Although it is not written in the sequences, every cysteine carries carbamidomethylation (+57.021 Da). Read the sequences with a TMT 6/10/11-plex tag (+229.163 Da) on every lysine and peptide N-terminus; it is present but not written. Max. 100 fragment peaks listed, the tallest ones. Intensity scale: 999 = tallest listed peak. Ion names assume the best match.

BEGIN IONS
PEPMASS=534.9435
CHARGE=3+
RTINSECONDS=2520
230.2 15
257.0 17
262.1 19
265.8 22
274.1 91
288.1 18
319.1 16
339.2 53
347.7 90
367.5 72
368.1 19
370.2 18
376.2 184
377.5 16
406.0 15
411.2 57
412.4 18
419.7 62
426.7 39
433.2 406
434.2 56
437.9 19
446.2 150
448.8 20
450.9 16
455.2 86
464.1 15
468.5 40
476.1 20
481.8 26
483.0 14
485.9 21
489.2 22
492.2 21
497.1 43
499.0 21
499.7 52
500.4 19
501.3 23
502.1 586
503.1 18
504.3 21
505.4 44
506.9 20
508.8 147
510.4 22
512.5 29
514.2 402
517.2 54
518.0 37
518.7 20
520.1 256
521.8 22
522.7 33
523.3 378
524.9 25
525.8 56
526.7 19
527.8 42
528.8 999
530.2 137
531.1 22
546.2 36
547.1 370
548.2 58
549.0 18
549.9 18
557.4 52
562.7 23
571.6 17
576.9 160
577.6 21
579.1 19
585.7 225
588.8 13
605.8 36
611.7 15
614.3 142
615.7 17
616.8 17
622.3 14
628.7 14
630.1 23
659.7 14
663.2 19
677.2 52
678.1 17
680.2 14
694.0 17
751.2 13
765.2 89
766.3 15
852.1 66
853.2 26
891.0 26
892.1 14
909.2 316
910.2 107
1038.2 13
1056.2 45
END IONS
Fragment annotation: 433.2 is y_2, 547.1 is y_3, 274.1 is y_3(2+), 347.7 is y_4(2+), 419.7 is y_6(2+), 765.2 is b_5, 852.1 is b_6, 426.7 is b_6(2+), 909.2 is b_7, 455.2 is b_7(2+), 585.7 is b_9(2+), 614.3 is b_10(2+), 530.2 is y_3-NH3, 576.9 is b_9-H2O(2+), 376.2 is y_1 or y_5(2+), 446.2 is b_7-H2O(2+) or b_2-H2O, 520.1 is b_8-H2O(2+) or b_8-NH3(2+), 434.2 is y_2 M+1, 531.1 is y_3-NH3 M+1, 548.2 is y_3 M+1, 766.3 is b_5 M+1, 853.2 is b_6 M+1, 910.2 is b_7 M+1
Top candidate: AYDADSGFNGK
ID confidence: confident
Mods: only the fixed ones
Chemical formula: C65[13C]8H109N15[15N]2O23
Theoretical neutral mass: 1601.8091 Da
Precursor mass error: -0.3 ppm
Matched intensity: 42%
Cleavages seen: 6 of 10
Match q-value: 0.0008
Organism: Mus musculus
Neutral mass: 1601.809 Da
Residues the ladder does not order: A1-D5

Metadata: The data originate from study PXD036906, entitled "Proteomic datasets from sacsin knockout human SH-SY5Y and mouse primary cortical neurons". Sample from Mus musculus. Protease for the digest: trypsin. Fragmentation by CID. Expect fragment mass errors of up to 0.5 m/z.